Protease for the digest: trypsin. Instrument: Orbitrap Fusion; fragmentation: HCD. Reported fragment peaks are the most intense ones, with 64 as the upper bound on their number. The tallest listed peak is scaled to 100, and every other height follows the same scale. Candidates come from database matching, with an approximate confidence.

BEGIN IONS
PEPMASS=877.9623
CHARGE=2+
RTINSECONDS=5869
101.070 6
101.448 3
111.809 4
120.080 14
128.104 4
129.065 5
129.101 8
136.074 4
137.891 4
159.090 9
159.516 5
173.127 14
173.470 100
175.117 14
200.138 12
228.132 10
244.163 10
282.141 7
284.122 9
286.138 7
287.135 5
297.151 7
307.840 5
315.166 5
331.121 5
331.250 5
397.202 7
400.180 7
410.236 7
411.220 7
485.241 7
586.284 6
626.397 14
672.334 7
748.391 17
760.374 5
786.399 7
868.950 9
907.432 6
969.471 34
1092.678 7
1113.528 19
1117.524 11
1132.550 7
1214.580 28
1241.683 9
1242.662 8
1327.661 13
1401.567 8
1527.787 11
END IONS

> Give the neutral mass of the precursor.
It comes to 1753.910 Da, via (m/z − 1.00728) × 2.

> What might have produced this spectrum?
QVSLLTSFMPESFLR, very strong, 99%

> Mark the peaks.
a1+ at 101.070 | imm. F at 120.080 | y1+ at 175.117 | a2+ at 200.138 | b2+ at 228.132 | b3-H2O+ at 297.151 | b3+ at 315.166 | b4-H2O+ at 410.236 | b4-NH3+ at 411.220 | y6+ at 748.391 | prec-H2O++ at 868.950 | y9+ at 1113.528 | y10+ at 1214.580 | y11+ at 1327.661 | y13+ at 1527.787

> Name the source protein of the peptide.
Dynactin subunit 1 (H4Q32_028164, A0ABQ8MJU3), residues 726 to 740; number of other genes with the same peptide: 1.

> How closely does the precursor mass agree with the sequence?
The mass error is +1.6 ppm, as the calculated m/z is 877.9609.